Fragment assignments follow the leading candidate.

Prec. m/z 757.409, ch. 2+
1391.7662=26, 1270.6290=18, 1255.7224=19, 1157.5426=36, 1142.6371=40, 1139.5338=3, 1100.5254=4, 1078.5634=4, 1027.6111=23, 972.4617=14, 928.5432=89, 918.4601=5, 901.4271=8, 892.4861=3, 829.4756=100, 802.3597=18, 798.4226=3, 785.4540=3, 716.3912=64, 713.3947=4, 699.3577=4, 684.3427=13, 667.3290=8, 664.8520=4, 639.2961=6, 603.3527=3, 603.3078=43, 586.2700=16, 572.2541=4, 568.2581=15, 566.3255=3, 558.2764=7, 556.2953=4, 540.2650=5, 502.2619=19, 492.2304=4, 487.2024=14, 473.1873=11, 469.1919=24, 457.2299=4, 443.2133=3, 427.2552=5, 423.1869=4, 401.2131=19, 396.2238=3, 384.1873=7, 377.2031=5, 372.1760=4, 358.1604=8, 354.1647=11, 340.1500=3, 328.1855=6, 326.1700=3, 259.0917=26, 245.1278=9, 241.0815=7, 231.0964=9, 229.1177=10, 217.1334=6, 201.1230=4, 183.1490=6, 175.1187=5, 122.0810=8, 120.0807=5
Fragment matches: 175.1187 y1+ +R, 401.2131 y3+ +PE, 502.2619 y4+ +T, 603.3078 y5+ +T, 716.3912 y6+ +L, 829.4756 y7+ +I, 928.5432 y8+ +V, 1027.6111 y9+ +V, 1142.6371 y10+ +D, 1255.7224 y11+ +I, 259.0917 b2+ +EE, 372.1760 b3+ +I, 487.2024 b4+ +D, 586.2700 b5+ +V, 798.4226 b7+ +VI, 384.1873 y3-NH3+, 241.0815 b2-H2O+, 354.1647 b3-H2O+, 469.1919 b4-H2O+, 568.2581 b5-H2O+, 667.3290 b6-H2O+, 231.0964 a2+, 558.2764 a5+, 201.1230 int ID-CO, 229.1177 int ID, 328.1855 int IDV, 340.1500 int EID-H2O, 358.1604 int EID, 427.2552 int IDVV, 457.2299 int EIDV
Sequence: EEIDVVILTTPER
Est. probability: 0.99
PTMs: none
Molecular formula: C66H112N16O24
Calculated mass: 1512.8035 Da
Bond coverage: 10 of 12
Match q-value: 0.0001
From protein: Redox-sensing transcriptional repressor Rex (rex, P60385)
Organism: Staphylococcus aureus
Order taken from the database: P11-E12
Looks chimeric with: FPLGQAVYFDTEK (2+), giving 245.1278 b2+, 377.2031 y3+, 492.2304 y4+, 639.2961 y5+, 713.3947 b7+, 802.3597 y6+, 901.4271 y7+, 972.4617 y8+, 1100.5254 y9+, 1157.5426 y10+, 1270.6290 y11+

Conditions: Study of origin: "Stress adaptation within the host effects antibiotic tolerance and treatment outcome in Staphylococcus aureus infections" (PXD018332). Organism: Staphylococcus aureus. Conditions of this sample: extract: insoluble protein fraction, trypsin digest. Cleaved with trypsin. Acquisition was done on Q Exactive.